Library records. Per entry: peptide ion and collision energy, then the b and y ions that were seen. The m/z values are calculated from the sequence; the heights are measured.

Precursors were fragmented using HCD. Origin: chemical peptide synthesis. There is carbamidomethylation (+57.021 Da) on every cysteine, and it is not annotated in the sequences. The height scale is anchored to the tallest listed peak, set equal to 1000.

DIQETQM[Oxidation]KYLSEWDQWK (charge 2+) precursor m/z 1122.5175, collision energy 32
```text
147.113=100 = y1
229.118=280 = b2
333.192=680 = y2
357.177=480 = b3
461.251=600 = y3
486.219=470 = b4
576.278=560 = y4
587.267=140 = b5
715.326=150 = b6
762.357=520 = y5
862.361=160 = b7
879.911=100 = y13^2
891.400=310 = y6
944.433=250 = y14^2
978.432=1000 = y7
1065.004=120 = y16^2
1091.516=720 = y8
1153.519=150 = b9
1254.579=680 = y9
1266.604=330 = b10
1382.674=340 = y10
1482.678=100 = b12
```

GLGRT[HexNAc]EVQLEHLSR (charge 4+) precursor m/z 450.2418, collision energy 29
```text
171.113=140 = b2
175.119=80 = y1
228.134=30 = b3
256.651=520 = y4^2
262.151=220 = y2
321.172=90 = y5^2
375.235=470 = y3
377.714=130 = y6^2
384.235=30 = b4
441.743=100 = y7^2
491.277=70 = y8^2
512.294=1000 = y4
543.285=90 = y12^3
641.337=790 = y5
754.421=650 = y6
882.479=150 = y7
```

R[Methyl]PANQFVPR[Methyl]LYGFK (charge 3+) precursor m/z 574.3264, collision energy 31
```text
147.113=420 = y1
227.132=30 = b4^2
268.177=20 = b2
291.161=200 = b5^2
294.181=90 = y2
351.203=110 = y3
364.696=150 = b6^2
447.763=110 = y7^2
453.257=130 = b4
497.298=40 = y8^2
514.266=20 = y4
547.815=40 = b9^2
581.315=630 = b5
685.888=140 = b11^2
691.883=40 = y11^2
714.399=970 = b12^2
728.384=420 = b6
775.928=80 = y13^2
787.933=1000 = b13^2
827.452=180 = b7
894.520=680 = y7
993.588=100 = y8
1140.656=40 = y9
```

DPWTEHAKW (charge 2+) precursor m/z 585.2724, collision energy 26
```text
205.097=200 = y1
213.087=100 = b2
333.192=100 = y2
399.166=75 = b3
404.229=50 = y3
479.233=225 = y7^2
483.227=200 = b8^2
500.214=50 = b4
527.759=1000 = y8^2
541.288=75 = y4
670.331=75 = y5
766.315=50 = b6
771.378=275 = y6
837.353=100 = b7
957.458=200 = y7
965.448=150 = b8
```

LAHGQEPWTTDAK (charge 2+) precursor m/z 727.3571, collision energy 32
```text
147.113=240 = y1
185.128=40 = b2
218.150=570 = y2
322.187=470 = b3
333.177=160 = y3
379.209=70 = b4
434.225=190 = y4
460.225=40 = b8^2
510.749=30 = b9^2
535.272=260 = y5
635.297=1000 = y11^2
636.310=450 = b6
654.304=50 = b12^2
670.815=180 = y12^2
721.352=60 = y6
733.363=30 = b7
818.404=580 = y7
919.442=70 = b8
947.447=160 = y8
1075.505=110 = y9
1132.527=560 = y10
1236.564=90 = b11
1269.586=50 = y11
1307.601=20 = b12
```

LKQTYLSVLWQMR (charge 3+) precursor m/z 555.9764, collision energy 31
```text
175.119=110 = y1
242.186=30 = b2
306.159=80 = y2
310.652=50 = y4^2
367.194=80 = y5^2
370.245=20 = b3
417.740=20 = b7^2
434.218=270 = y3
467.274=10 = b8^2
471.293=20 = b4
620.297=1000 = y4
634.356=80 = b5
733.381=620 = y5
747.440=40 = b6
776.919=10 = y12^2
832.450=110 = y6
834.472=130 = b7
919.482=160 = y7
933.540=140 = b8
1032.566=30 = y8
1046.625=20 = b9
```

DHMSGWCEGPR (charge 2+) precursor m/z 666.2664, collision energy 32
```text
175.119=40 = y1
253.093=1000 = b2
272.172=20 = y2
329.193=150 = y3
384.134=260 = b3
458.236=30 = y4
471.166=40 = b4
528.187=20 = b5
608.753=100 = y10^2
618.266=80 = y5
714.266=10 = b6
804.346=60 = y6
861.367=210 = y7
948.399=610 = y8
1079.440=570 = y9
```

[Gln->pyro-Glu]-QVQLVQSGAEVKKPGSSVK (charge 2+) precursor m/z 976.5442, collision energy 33
```text
147.113=20 = y1
211.108=50 = b2
246.181=10 = y2
333.213=20 = y3
339.166=1000 = b3
420.245=10 = y4
452.250=460 = b4
477.267=20 = y5
551.319=150 = b5
574.320=380 = y6
637.359=40 = y13^2
701.388=40 = y14^2
702.414=130 = y7
750.923=40 = y15^2
766.409=20 = b7
807.465=20 = y16^2
810.441=10 = b16^2
830.509=60 = y8
929.578=50 = y9
1058.620=30 = y10
1129.658=20 = y11
1186.679=70 = y12
1273.711=110 = y13
1378.769=30 = b13
1401.770=80 = y14
1500.838=40 = y15
```

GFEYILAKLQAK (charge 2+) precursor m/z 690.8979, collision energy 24
```text
147.113=120 = y1
205.097=280 = b2
218.150=170 = y2
334.140=420 = b3
346.208=120 = y3
442.800=70 = y8^2
459.293=270 = y4
497.203=370 = b4
524.332=410 = y9^2
587.388=260 = y5
588.853=570 = y10^2
610.287=420 = b5
658.425=680 = y6
662.387=20 = y11^2
723.371=180 = b6
771.509=1000 = y7
794.408=170 = b7
884.593=490 = y8
922.503=40 = b8
1035.587=110 = b9
1047.656=360 = y9
1163.646=170 = b10
1176.699=110 = y10
1234.683=70 = b11
```

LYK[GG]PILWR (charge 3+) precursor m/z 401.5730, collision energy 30
```text
175.119=320 = y1
237.645=30 = y3^2
260.150=60 = b3^2
277.155=100 = b2
308.676=30 = b4^2
342.713=130 = y5^2
361.198=610 = y2
463.782=50 = y6^2
474.282=1000 = y3
519.293=260 = b3
587.366=420 = y4
616.345=40 = b4
684.419=670 = y5
729.429=60 = b5
```

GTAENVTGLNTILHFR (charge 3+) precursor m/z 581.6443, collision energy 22
```text
159.076=160 = b2
175.119=10 = y1
230.114=20 = b3
322.187=20 = y2
359.156=100 = b4
393.735=20 = y6^2
450.756=40 = y7^2
459.246=50 = y3
473.199=20 = b5
507.298=30 = y8^2
535.809=240 = y9^2
572.267=50 = b6
572.330=70 = y4
586.333=1000 = y10^2
635.867=310 = y11^2
673.315=20 = b7
685.414=30 = y5
692.888=640 = y12^2
757.410=430 = y13^2
784.907=40 = b15^2
786.462=30 = y6
792.928=680 = y14^2
900.505=30 = y7
1070.611=20 = y9
1171.658=30 = y10
```

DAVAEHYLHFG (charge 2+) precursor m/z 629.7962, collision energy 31
```text
187.071=1000 = b2
223.108=600 = y2
286.140=800 = b3
357.177=250 = b4
360.167=620 = y3
387.190=210 = y6^2
451.711=100 = y7^2
473.251=200 = y4
486.219=60 = b5
487.230=530 = y8^2
518.746=860 = b9^2
536.764=510 = y9^2
572.283=210 = y10^2
592.280=120 = b10^2
623.278=210 = b6
636.314=280 = y5
773.373=460 = y6
786.342=340 = b7
899.426=780 = b8
902.416=320 = y7
973.453=740 = y8
1036.485=250 = b9
1072.521=110 = y9
```

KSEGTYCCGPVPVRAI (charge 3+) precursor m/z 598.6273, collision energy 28
```text
278.184=210 = y5^2
333.658=10 = b6^2
345.177=10 = b3
359.240=40 = y3
376.245=50 = y7^2
413.674=30 = b7^2
458.309=30 = y4
484.771=20 = y9^2
503.246=60 = b5
522.200=40 = b9^2
555.361=1000 = y5
564.786=10 = y10^2
570.726=30 = b10^2
654.430=50 = y6
666.309=80 = b6
751.482=230 = y7
808.504=120 = y8
826.340=50 = b7
968.535=40 = y9
986.371=30 = b8
1043.392=120 = b9
1239.513=10 = b11
```